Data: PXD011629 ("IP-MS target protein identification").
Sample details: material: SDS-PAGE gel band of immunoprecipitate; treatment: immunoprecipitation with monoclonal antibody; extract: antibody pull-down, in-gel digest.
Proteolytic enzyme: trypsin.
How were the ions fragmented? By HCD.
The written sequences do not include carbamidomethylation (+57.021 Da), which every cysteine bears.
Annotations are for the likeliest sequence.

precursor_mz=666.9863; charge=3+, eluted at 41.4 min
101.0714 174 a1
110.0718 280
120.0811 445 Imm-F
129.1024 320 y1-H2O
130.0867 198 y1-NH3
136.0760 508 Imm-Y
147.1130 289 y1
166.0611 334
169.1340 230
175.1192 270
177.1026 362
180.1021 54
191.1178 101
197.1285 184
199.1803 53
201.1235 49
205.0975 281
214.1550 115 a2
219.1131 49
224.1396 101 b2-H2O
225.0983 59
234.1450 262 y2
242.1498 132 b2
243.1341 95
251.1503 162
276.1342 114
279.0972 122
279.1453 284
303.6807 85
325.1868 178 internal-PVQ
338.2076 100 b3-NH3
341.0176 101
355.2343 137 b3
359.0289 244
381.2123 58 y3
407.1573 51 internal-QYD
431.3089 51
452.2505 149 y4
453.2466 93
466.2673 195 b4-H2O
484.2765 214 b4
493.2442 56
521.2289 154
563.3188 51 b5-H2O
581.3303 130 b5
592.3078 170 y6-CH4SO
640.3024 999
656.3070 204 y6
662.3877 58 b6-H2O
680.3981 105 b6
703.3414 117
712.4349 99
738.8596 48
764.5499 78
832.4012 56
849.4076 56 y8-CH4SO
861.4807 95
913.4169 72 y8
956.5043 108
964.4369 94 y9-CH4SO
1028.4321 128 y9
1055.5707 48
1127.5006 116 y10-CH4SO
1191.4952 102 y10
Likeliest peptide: QLIEPVQYDEQGM[Oxidation]AFSK
Match probability: 0.99
Mods: oxidation on M13; Calculated monoisotopic mass: 1997.9404 Da; Matched intensity: 47%; Protein: Small ribosomal subunit protein uS9m (MRPS9, P82933); Residues: 255-271; Observed mass: 1997.937 Da; Residues the ladder does not order: Q1-L2, E10-Q11, G12-M13